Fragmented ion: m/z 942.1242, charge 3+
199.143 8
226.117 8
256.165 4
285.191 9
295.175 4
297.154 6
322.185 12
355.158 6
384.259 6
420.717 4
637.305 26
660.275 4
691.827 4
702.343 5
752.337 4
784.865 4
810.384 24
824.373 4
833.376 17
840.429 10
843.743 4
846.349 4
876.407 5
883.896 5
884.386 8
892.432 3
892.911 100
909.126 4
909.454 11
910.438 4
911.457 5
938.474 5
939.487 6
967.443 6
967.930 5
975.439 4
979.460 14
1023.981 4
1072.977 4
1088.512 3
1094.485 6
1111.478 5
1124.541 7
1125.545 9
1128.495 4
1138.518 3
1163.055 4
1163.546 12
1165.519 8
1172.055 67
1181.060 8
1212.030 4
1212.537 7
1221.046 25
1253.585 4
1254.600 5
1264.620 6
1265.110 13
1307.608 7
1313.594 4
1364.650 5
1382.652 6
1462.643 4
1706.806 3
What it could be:
1. VVGKPAQLGTQRS(+79.97)QEADVQDWEFR, probability 80%
2. VVGKPAQLGT(+79.97)QRSQEADVQDWEFR, probability 10%
Neutral mass: 2823.351 Da
Assignments (best match):
322.19: y2 +FR
226.12: y3^2 +E
637.31: y4 +W
752.34: y5 +D
979.46: y7 +VQ
1094.49: y8 +D
1165.52: y9 +A
1072.98: y17^2
1221.05: y20^2 +PAQ
1313.59: y22^2 +GK
199.14: b2 +VV
256.17: b3 +G
384.26: b4 +K
824.37: y13-H3PO4^2
967.44: y16-H3PO4^2
1023.98: y17-H3PO4^2
1128.50: y18-NH3^2
1172.06: y20-H3PO4^2
1212.03: y20-H2O^2
1212.54: y20-NH3^2
1264.62: y22-H3PO4^2
909.45: precursor-H3PO4^3
285.19: internal VGK
297.15: internal PAQ

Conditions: The study's record names Macaca mulatta and Rattus norvegicus. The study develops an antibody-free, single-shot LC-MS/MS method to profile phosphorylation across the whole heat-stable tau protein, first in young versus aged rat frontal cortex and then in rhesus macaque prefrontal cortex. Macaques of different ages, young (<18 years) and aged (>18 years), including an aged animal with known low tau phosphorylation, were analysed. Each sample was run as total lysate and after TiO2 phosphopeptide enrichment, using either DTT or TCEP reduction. Proteins were proteolysed with trypsin. Tandem mass spectra were obtained on Q Exactive.